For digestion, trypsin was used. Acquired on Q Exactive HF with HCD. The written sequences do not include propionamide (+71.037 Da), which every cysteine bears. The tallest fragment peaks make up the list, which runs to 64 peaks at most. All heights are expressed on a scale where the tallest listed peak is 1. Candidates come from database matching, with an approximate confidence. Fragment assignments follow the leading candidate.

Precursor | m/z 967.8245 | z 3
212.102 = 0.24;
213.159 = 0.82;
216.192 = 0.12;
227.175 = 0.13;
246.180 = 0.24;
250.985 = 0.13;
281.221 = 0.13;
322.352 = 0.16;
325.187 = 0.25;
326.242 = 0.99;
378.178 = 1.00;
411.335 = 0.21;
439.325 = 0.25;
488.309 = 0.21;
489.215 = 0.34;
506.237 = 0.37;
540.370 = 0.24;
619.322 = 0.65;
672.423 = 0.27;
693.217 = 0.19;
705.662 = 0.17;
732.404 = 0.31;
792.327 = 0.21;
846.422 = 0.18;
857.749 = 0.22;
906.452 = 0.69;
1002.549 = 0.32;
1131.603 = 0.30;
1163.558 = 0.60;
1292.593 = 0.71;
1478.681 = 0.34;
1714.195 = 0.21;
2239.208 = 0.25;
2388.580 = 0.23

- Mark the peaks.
  213.159: b2 | 227.175: int(IL) | 326.242: b3 | 378.178: y3 | 411.335: a4 | 439.325: b4 | 489.215: y4-NH3 | 506.237: y4 | 540.370: b5 | 619.322: y5 | 732.404: y6 | 906.452: y7 | 1163.558: y9 | 1292.593: y10 | 1478.681: y11

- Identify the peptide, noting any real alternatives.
  - VILITPTPLCETAWEEQCIIQGCK, 0.99

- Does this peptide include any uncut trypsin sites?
  No site was missed.